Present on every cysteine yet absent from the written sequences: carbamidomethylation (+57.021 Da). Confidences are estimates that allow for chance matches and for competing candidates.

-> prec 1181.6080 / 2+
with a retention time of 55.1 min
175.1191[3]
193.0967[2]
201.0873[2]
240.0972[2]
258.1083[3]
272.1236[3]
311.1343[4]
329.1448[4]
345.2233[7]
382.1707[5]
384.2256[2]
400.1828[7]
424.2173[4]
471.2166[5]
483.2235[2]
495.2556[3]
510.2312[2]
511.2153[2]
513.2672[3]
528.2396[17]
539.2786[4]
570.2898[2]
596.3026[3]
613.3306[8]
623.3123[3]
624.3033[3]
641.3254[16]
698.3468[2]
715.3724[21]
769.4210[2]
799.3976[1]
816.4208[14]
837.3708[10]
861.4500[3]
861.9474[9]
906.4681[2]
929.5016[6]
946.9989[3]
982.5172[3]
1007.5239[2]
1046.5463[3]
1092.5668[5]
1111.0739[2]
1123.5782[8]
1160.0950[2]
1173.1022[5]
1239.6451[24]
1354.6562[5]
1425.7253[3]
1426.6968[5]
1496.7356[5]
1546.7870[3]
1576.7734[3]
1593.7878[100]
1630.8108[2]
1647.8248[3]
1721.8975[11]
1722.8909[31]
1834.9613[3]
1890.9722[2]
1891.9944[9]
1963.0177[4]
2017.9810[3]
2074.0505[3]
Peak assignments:
ion	m/z
y1	175.1191
y3	345.2233
y7	715.3724
y8	816.4208
y9	929.5016
y10	1092.5668
y11	1239.6451
y12	1354.6562
y14	1496.7356
y15	1593.7878
y16	1721.8975
y16^2+	861.4500
y17	1834.9613
y18	1891.9944
y19	1963.0177
b3	272.1236
b4	400.1828
b5	471.2166
b6	528.2396
b7	641.3254
b8	769.4210
b12	1123.5782
b15	1546.7870
b16	1647.8248
b20	2017.9810
y7-NH3	698.3468
y8-NH3	799.3976
y15-NH3	1576.7734
y20-NH3	2074.0505
b4-H2O	382.1707
b6-H2O	510.2312
b6-NH3	511.2153
b7-H2O	623.3123
b7-NH3	624.3033
b16-NH3	1630.8108
a7	613.3306
precursor-NH3^2+	1173.1022
int AE	201.0873
int EQ-H2O	240.0972
int EQ	258.1083
int AEQ-H2O	311.1343
int AEQ	329.1448
Match: AAEQAGIKPAADFYITPGSEGIR
Certainty: confident, 99%
PTMs: none | Precursor error: +2.1 ppm | Matched intensity: 78% | Species: Sordaria macrospora

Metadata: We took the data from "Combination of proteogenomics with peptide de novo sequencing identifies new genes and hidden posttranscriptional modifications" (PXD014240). The biological material was derived from Sordaria macrospora. Sample details: strain: R19027 (wild type); genotype: wild type; genome: PRJNA391581; material: mycelium; time: 7 days; medium: BMM liquid medium; method: trypsin digestion, pH 8. Peptides were generated by digestion with trypsin.